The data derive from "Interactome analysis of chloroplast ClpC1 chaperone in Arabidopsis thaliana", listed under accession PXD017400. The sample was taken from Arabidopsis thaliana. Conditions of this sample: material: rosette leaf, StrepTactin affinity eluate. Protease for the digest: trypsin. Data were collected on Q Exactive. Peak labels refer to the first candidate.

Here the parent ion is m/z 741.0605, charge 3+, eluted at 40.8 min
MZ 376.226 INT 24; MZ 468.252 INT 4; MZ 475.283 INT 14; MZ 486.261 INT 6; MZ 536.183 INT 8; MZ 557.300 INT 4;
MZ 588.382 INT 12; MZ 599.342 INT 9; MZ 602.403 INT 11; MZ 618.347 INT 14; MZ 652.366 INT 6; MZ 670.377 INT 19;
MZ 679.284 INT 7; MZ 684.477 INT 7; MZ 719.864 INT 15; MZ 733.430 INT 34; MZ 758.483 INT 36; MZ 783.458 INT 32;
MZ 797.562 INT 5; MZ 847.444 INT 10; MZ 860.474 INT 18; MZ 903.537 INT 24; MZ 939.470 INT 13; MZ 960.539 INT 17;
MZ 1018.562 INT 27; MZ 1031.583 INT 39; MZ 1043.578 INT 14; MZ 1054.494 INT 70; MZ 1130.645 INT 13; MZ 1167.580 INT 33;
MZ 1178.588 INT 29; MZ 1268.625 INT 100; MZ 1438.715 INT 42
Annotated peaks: 733.430 [y6+]; 903.537 [y8+]; 1018.562 [y9+]; 1178.588 [y10+]; 1438.715 [y12+]; 719.864 [y12++]; 557.300 [b5+]; 670.377 [b6+]; 783.458 [b7+]; 1043.578 [b9+]; 652.366 [b6-H2O+]; 536.183 [internal PYC(cam)D]
Best match: ALEDKILPYC(cam)DGIMTQLLK (confidence 0.90)
Molecular formula: C99H165N23O30S2
Calculated monoisotopic mass: 2220.1534 Da
Mass error: +2.8 ppm
Protein match: Importin subunit beta-1 (KPNB1, Q9FJD4)
Species: Arabidopsis thaliana